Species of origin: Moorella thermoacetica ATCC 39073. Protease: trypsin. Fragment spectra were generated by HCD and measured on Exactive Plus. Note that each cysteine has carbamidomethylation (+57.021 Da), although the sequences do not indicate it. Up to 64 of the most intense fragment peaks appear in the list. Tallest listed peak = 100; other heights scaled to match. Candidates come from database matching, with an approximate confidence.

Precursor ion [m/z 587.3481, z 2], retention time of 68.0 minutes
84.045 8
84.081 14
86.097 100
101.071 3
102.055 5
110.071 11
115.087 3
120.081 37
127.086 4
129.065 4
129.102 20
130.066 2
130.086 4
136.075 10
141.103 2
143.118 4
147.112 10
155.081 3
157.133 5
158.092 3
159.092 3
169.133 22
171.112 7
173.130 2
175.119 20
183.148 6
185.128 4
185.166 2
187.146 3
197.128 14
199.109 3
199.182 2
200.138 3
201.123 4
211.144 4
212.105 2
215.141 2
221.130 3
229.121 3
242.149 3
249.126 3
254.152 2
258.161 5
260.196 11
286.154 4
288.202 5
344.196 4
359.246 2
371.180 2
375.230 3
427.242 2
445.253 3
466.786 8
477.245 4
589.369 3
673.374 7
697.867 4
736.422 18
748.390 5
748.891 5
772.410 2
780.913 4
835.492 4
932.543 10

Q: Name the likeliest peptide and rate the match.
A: AGIPVFTIDIK - almost certain, 99%

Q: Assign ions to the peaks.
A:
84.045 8 ?
84.081 14 K-NH3 immonium
86.097 100 L/I immonium
101.071 3 a2
102.055 5 ?
110.071 11 ?
115.087 3 ?
120.081 37 F immonium
127.086 4 ?
129.065 4 b2
129.102 20 y1-H2O
130.066 2 ?
130.086 4 y1-NH3
136.075 10 ?
141.103 2 ?
143.118 4 internal GI-CO
147.112 10 y1
155.081 3 ?
157.133 5 ?
158.092 3 ?
159.092 3 ?
169.133 22 internal PV-CO
171.112 7 internal GI
173.130 2 ?
175.119 20 ?
183.148 6 internal IP-CO
185.128 4 ?
185.166 2 ?
187.146 3 ?
197.128 14 internal PV
199.109 3 ?
199.182 2 ?
200.138 3 ?
201.123 4 ?
211.144 4 internal IP
212.105 2 ?
215.141 2 ?
221.130 3 ?
229.121 3 ?
242.149 3 b3
249.126 3 ?
254.152 2 ?
258.161 5 ?
260.196 11 y2
286.154 4 ?
288.202 5 ?
344.196 4 internal PVF
359.246 2 ?
371.180 2 ?
375.230 3 ?
427.242 2 ?
445.253 3 ?
466.786 8 ?
477.245 4 ?
589.369 3 ?
673.374 7 ?
697.867 4 ?
736.422 18 y6
748.390 5 ?
748.891 5 ?
772.410 2 ?
780.913 4 ?
835.492 4 y7
932.543 10 y8

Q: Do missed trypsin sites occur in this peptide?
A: No, none.

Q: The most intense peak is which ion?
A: The ion L/I immonium gives the peak at m/z 86.097; it corresponds to the immonium ion of leucine or isoleucine.